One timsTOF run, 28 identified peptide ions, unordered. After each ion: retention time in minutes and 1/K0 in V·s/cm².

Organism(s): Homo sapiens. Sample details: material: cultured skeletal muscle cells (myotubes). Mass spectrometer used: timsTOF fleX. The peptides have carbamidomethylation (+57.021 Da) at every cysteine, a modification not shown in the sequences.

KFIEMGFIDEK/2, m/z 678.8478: 29.1 min, 1/K0 0.923
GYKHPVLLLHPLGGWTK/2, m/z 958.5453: 26.8 min, 1/K0 1.079
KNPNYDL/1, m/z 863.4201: 11.9 min, 1/K0 1.238
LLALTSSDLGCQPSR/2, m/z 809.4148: 28.7 min, 1/K0 0.990
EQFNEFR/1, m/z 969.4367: 15.7 min, 1/K0 1.271
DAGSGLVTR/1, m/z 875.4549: 11.2 min, 1/K0 1.213
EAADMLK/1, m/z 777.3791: 11.5 min, 1/K0 1.165
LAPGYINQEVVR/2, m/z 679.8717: 23.4 min, 1/K0 0.911
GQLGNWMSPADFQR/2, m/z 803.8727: 34.3 min, 1/K0 0.946
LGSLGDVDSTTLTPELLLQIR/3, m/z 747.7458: 55.9 min, 1/K0 0.912
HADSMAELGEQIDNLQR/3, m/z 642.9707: 29.1 min, 1/K0 0.898
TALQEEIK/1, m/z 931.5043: 13.5 min, 1/K0 1.274
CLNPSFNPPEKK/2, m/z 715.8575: 15.1 min, 1/K0 0.921
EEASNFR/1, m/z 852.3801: 7.6 min, 1/K0 1.192
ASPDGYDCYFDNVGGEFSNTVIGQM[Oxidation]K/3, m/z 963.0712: 42.6 min, 1/K0 0.974
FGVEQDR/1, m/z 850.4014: 10.2 min, 1/K0 1.226
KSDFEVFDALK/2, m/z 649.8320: 31.1 min, 1/K0 0.925
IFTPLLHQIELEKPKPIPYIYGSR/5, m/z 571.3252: 40.4 min, 1/K0 0.859
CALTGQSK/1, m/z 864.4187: 7.9 min, 1/K0 1.206
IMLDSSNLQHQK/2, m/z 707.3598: 15.2 min, 1/K0 0.966
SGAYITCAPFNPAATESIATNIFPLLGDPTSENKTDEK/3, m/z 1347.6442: 57.4 min, 1/K0 1.075
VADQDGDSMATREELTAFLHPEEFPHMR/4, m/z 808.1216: 38.6 min, 1/K0 0.934
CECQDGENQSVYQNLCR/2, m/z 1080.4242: 18.0 min, 1/K0 1.075
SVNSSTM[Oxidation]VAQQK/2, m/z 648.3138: 7.6 min, 1/K0 0.864
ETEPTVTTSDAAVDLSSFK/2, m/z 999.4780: 32.9 min, 1/K0 1.076
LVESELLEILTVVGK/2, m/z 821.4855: 59.4 min, 1/K0 0.974
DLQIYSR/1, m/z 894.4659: 18.2 min, 1/K0 1.260
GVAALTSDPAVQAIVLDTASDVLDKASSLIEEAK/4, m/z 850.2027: 65.3 min, 1/K0 0.980